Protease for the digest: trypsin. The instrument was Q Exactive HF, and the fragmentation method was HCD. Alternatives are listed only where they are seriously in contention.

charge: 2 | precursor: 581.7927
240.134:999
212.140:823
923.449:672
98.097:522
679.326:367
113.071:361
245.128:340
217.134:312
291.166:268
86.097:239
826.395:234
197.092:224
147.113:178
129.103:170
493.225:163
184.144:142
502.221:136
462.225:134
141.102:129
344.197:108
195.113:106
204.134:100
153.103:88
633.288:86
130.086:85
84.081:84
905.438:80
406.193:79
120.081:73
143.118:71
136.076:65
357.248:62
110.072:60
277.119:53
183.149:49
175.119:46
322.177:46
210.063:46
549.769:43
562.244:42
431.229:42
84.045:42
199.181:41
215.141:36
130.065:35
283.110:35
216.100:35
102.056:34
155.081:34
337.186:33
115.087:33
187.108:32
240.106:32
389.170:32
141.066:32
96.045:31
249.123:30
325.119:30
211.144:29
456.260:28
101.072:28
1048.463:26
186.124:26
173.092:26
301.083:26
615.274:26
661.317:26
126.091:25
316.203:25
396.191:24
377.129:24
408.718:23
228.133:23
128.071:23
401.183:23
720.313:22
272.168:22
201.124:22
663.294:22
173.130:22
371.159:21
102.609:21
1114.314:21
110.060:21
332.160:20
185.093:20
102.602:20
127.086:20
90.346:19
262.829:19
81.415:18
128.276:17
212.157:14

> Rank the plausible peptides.
(+26)-VNPFVSSDSGK
Conf.: highly likely
Alternative assignments: nothing close

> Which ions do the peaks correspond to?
{"K-NH3 immonium": 84.081, "a1": 98.097, "F immonium": 120.081, "b1": 126.091, "y1-H2O": 129.103, "y1-NH3": 130.086, "y1": 147.113, "y2-H2O": 186.124, "y2-NH3": 187.108, "y2": 204.134, "a2": 212.140, "int PF-CO": 217.134, "b2": 240.134, "int PF": 245.128, "y3": 291.166, "b3": 337.186, "int PFV": 344.197, "int SSDS": 377.129, "y4-NH3": 389.170, "y4": 406.193, "int PFVS": 431.229, "y9 2+": 462.225, "y5": 493.225, "y6-H2O": 562.244, "int PFVSSD": 633.288, "y7-H2O": 661.317, "y7": 679.326, "y8": 826.395, "y9-H2O": 905.438, "y9": 923.449}